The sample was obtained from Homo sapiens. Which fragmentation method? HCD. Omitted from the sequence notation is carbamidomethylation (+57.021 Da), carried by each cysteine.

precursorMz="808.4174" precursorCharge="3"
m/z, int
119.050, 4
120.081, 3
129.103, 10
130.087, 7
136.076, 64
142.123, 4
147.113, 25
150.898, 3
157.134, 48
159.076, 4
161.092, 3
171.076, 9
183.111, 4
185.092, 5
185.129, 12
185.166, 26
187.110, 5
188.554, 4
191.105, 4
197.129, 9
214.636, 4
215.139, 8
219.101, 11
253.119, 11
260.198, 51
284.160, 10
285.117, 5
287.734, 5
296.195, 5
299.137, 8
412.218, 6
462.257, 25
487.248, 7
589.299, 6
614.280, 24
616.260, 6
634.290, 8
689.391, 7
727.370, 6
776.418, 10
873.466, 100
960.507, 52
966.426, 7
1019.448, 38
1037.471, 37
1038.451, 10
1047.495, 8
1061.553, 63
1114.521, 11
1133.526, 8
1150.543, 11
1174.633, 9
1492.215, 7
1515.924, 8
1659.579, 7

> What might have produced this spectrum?
AIGSSAM(ox)ASTSGLVITSPSNLSDLK (confidence 99%)

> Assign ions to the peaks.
{"147.11": "y1", "260.20": "y2", "462.26": "y4", "689.39": "y6", "776.42": "y7", "873.47": "y8", "960.51": "y9", "1061.55": "y10", "1174.63": "y11", "185.13": "b2", "487.25": "b6", "634.29": "b7", "1037.47": "b12", "1150.54": "b13", "129.10": "y1-H2O", "130.09": "y1-NH3", "1019.45": "b12-H2O", "157.13": "a2", "159.08": "int. SA", "185.09": "int. SP", "197.13": "int. IT-H2O", "215.14": "int. IT", "299.14": "int. PSN", "412.22": "int. PSNL", "614.28": "int. PSNLSD"}

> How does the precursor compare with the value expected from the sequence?
Error +1.8 ppm vs. calculated m/z 808.4160.